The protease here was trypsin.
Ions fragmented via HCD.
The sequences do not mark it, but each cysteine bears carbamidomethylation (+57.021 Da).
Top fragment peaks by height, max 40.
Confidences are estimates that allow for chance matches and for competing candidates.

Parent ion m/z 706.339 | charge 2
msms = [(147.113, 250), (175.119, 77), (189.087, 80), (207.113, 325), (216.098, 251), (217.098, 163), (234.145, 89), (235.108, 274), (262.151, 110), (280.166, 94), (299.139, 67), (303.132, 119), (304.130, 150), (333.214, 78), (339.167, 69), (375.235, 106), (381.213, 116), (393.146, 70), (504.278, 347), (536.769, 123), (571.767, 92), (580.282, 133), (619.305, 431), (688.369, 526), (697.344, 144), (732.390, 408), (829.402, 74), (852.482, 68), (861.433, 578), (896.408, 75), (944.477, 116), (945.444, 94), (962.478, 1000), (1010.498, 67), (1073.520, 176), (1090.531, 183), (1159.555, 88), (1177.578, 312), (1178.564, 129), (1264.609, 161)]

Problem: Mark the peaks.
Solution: 175.119 y1, 207.113 a2, 216.098 int(SQ), 217.098 b2-H2O, 235.108 b2, 262.151 y2, 303.132 int(SSQ), 304.130 b3-H2O, 375.235 y3, 504.278 y4, 536.769 y9-H2O 2+, 580.282 y10-H2O 2+, 619.305 y5, 697.344 precursor-H2O 2+, 732.390 y6, 861.433 y7, 944.477 y8-H2O, 945.444 y8-NH3, 962.478 y8, 1073.520 y9-NH3, 1090.531 y9, 1159.555 y10-H2O, 1177.578 y10, 1264.609 y11

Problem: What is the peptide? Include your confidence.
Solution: FSSQTEIDEISR (prob. 0.99)

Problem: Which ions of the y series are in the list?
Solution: y1, y2, y3, y4, y5, y6, y7, y8, y9, y10 and y11.

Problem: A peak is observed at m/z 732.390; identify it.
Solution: It is y6 at m/z 732.390: the last 6 residues (IDEISR), charge 1+.

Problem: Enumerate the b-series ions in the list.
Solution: b2.

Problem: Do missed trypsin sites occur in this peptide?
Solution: No site was missed.